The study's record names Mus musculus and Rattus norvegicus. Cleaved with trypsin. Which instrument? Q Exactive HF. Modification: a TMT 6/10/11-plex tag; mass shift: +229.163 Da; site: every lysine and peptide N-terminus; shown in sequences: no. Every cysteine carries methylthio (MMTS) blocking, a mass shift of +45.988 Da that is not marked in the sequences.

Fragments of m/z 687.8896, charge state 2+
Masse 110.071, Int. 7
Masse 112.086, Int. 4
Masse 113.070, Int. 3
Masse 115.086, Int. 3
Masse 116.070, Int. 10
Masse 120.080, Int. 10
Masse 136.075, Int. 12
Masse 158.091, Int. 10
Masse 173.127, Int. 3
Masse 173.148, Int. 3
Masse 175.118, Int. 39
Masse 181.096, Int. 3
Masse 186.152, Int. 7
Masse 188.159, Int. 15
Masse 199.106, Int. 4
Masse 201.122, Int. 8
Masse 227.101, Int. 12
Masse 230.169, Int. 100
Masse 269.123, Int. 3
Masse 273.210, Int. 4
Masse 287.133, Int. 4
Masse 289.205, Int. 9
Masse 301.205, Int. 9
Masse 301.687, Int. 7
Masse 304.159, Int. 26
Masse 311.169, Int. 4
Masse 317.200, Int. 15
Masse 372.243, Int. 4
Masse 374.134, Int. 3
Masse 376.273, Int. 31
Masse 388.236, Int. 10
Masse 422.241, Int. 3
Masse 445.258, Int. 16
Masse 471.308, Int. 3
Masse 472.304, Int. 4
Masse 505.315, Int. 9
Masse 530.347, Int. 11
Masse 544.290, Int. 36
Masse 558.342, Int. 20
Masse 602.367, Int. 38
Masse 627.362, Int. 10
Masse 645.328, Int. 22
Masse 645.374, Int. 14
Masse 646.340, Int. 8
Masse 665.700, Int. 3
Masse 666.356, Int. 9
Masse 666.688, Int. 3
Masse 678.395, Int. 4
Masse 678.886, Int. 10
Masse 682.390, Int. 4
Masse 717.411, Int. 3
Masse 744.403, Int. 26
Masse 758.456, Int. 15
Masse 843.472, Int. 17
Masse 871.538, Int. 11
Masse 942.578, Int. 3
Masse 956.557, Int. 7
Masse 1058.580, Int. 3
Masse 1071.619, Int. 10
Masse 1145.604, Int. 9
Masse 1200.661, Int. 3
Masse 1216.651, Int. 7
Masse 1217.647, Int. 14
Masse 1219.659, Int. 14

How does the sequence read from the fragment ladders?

Precursor neutral mass is 1373.765 Da (m/z 687.8896, charge state 2+).

The y ladder begins at 19.018 (water plus a proton) and is read from the C-terminus:
y1 175.118: +156.100 = R
y2 304.159: +129.041 = E
y ion 1058.580: +754.421 = an unresolved gap
Going from the last y ion to the whole peptide (MH+): 316.19 = S with the terminal +229.16

b series, read from the N-terminus, beginning at a proton (1.007):
b1 317.200: +316.193 = S with the terminal +229.16
b2 388.236: +71.036 = A
b3 445.258: +57.022 = G
b4 558.342: +113.084 = L/I
b5 645.374: +87.032 = S
b6 758.456: +113.082 = L/I
b7 871.538: +113.082 = L/I
b8 942.578: +71.040 = A
b9 1071.619: +129.041 = E
b10 1200.661: +129.042 = E
Step from the final b ion to the whole peptide (MH+ - H2O): 156.10 = R

The match is the peptide SAGLSLLAEER. Its calculated mass is 1373.772 Da. These steps cannot tell L from I.

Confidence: 0.99
Ions assigned: Imm-R-NH3 at 112.086; y1-NH3 at 158.091; y1 at 175.118; whole tag at 230.169; y2-NH3 at 287.133; a1 at 289.205; y2 at 304.159; b1 at 317.200; b2 at 388.236; b3 at 445.258; a4 at 530.347; b4 at 558.342; b5-H2O at 627.362; b5 at 645.374; p-H2O++ at 678.886; b6 at 758.456; b7 at 871.538; b8 at 942.578; y10 at 1058.580; b9 at 1071.619; b10 at 1200.661